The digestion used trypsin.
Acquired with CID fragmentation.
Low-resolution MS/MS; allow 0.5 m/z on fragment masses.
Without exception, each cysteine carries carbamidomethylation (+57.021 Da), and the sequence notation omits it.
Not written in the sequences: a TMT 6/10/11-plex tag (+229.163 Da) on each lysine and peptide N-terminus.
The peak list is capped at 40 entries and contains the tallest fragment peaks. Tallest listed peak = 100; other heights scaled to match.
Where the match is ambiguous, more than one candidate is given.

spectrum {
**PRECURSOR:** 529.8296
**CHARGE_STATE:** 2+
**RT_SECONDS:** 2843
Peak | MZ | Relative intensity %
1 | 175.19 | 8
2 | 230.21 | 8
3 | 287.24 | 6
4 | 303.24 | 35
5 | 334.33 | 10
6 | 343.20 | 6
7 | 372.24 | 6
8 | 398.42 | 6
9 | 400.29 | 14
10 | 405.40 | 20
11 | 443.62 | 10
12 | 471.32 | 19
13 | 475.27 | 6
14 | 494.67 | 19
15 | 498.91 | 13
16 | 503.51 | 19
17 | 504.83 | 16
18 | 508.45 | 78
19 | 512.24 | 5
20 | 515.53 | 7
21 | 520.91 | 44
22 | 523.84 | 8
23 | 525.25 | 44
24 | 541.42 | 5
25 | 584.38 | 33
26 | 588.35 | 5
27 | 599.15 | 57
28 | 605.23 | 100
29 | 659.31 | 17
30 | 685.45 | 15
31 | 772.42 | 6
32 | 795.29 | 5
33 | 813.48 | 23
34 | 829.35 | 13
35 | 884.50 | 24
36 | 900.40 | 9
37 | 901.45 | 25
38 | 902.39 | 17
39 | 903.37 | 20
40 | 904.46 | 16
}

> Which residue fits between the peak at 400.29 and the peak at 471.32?
They sit 71.03 apart, and that matches alanine (A) (residue mass 71.04).

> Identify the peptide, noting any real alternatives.
GIALTQAR [99%]

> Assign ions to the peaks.
| m/z | ion |
|---|---|
| 175.19 | y1 |
| 475.27 | y4 |
| 588.35 | y5 |
| 659.31 | y6 |
| 772.42 | y7 |
| 287.24 | b1 |
| 400.29 | b2 |
| 471.32 | b3 |
| 584.38 | b4 |
| 685.45 | b5 |
| 813.48 | b6 |
| 884.50 | b7 |
| 372.24 | a2 |
| 520.91 | precursor-18^2 |